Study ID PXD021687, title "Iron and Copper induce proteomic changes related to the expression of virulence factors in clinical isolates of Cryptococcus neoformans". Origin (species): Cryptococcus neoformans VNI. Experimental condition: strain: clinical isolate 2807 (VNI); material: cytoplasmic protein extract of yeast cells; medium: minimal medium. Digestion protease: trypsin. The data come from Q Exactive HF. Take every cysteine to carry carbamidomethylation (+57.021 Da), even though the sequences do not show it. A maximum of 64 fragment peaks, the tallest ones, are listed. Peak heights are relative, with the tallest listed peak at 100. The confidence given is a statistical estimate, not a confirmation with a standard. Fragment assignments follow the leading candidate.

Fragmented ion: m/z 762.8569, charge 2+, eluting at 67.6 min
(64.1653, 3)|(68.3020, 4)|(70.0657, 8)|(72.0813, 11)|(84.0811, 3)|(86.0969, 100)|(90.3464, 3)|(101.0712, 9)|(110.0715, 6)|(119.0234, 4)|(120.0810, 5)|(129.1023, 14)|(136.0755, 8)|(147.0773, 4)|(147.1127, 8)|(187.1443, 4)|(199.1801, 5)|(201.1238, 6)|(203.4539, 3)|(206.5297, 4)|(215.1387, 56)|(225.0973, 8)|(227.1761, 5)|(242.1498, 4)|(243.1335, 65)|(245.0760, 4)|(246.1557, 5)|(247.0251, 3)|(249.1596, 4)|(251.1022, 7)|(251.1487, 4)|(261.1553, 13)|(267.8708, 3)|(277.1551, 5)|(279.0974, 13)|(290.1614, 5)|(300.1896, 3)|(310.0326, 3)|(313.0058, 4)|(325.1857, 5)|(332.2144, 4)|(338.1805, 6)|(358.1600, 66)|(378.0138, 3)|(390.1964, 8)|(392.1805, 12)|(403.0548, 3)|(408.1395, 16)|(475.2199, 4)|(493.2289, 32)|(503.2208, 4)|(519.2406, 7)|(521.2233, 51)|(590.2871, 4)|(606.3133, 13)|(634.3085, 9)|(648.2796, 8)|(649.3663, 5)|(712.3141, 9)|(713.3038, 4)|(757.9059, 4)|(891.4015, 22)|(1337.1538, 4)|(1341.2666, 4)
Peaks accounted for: 72.0813 imm. V; 84.0811 imm. K-NH3; 86.0969 imm. L/I; 129.1023 y1-H2O; 136.0755 imm. Y; 147.1127 y1; 215.1387 a2; 243.1335 b2; 245.0760 internal ED; 249.1596 internal YI-CO; 251.1022 internal DY-CO; 261.1553 y3; 277.1551 internal YI; 279.0974 internal DY; 358.1600 b3; 390.1964 y4; 392.1805 internal DYI; 408.1395 internal EDY; 493.2289 a4; 519.2406 y5; 521.2233 b4; 606.3133 a5; 634.3085 b5; 648.2796 y6; 891.4015 y9
Match: IEDYIGSVEEEGGK [high]
Formula: C65H101N15O27
Monoisotopic mass: 1523.6991 Da
Intensity explained: 76%
Backbone bonds with an ion: 9 of 13
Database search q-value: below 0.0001
Source protein: methylmalonate-semialdehyde dehydrogenase (CoA acylating) (CNAG_04351, J9VRJ7)
Position in protein: 379-392
Taxon: Cryptococcus neoformans
Measured neutral mass: 1523.699 Da
Stretches of unproven order: I1-E2, G6-V8